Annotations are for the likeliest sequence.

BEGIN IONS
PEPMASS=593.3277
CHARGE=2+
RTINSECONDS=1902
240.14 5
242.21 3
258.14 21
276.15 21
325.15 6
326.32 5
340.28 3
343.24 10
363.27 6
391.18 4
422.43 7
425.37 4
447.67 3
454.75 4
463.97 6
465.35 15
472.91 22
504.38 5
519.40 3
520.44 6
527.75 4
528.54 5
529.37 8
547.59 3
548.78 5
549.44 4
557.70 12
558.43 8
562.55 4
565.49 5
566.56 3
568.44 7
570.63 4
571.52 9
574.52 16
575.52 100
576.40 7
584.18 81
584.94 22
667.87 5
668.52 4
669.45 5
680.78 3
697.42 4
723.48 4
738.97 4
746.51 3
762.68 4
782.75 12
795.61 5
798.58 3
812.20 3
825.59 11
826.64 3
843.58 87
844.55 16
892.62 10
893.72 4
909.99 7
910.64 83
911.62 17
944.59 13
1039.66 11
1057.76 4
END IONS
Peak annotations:
y2 +EK	276.15
y3 +D	391.18
y4 +L	504.38
y6 +NK	746.51
y7 +P	843.58
y8 +T	944.59
y8^2	472.91
y9 +L	1057.76
y9^2	529.37
b3 +AGL	242.21
b4 +T	343.24
b8	795.61
b9 +D	910.64
b10 +E	1039.66
y2-H2O	258.14
y7-H2O	825.59
b9-H2O	892.62
prec-H2O^2	584.18
y7-H2O M+1	826.64
y7 M+1	844.55
b9-H2O M+1	893.72
b9 M+1	911.62
Assignment: AGLTPNKLDEK
Estimated probability: 0.99
Modified residues: none; Elemental formula: C51H88N14O18; Monoisotopic mass: 1184.6401 Da; Share of listed intensity explained: 56%; Cleavages seen: 8 of 10; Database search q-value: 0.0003; Precursor neutral mass: 1184.641 Da

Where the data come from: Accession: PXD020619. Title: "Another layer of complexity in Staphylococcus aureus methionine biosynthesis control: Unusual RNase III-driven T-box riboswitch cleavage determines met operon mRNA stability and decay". Organism(s): Staphylococcus aureus subsp. aureus str. Newman. Proteolysis was carried out with trypsin. Ion dissociation was performed by CID. Fragment masses are of low resolution, good to about 0.5 m/z.